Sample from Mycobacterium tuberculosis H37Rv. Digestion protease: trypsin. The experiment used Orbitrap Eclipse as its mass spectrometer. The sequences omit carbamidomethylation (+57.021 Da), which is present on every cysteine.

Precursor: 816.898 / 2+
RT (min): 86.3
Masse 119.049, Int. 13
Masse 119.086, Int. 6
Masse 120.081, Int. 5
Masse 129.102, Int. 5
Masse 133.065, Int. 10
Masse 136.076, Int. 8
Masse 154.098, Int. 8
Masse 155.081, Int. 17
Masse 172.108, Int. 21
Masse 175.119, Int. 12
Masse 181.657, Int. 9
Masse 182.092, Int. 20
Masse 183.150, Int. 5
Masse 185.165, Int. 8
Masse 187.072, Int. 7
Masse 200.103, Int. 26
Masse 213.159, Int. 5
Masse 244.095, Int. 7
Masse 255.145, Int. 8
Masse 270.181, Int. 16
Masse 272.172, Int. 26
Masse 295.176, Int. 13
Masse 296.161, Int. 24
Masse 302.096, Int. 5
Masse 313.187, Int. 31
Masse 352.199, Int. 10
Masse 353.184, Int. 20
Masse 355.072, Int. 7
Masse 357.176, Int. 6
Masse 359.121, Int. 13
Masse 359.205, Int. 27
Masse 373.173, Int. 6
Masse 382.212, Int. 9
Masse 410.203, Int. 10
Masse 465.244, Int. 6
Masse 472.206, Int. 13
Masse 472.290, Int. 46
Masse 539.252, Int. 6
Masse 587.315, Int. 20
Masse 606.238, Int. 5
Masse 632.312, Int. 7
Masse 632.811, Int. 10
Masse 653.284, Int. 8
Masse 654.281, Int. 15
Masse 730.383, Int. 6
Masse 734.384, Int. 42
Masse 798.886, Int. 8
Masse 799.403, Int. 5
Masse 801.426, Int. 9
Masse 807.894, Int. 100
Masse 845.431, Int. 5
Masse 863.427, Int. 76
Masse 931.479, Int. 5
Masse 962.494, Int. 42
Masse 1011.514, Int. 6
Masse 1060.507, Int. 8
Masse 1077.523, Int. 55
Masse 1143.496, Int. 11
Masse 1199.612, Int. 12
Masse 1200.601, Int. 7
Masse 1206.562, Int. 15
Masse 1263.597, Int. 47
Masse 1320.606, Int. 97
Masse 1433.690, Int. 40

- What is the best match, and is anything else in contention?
  - QALGGEDVEFDLSPR (99%)

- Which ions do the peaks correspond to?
  imm. F 120.081 | a2 172.108 | y1 175.119 | b2-18 182.092 | internal GE 187.072 | b2 200.103 | internal GGE 244.095 | y2-17 255.145 | y2 272.172 | b3-18 295.176 | b3-17 296.161 | internal GED 302.096 | b3 313.187 | b4-18 352.199 | b4-17 353.184 | internal LGGE 357.176 | internal GGED 359.121 | y3 359.205 | b5-17 410.203 | y4 472.290 | b6-17 539.252 | y5 587.315 | b7-18 653.284 | y6 734.384 | precursor-18(2+) 807.894 | y7 863.427 | y8 962.494 | y9 1077.523 | b11-18 1143.496 | y10 1206.562 | y11 1263.597 | y12 1320.606 | y13 1433.690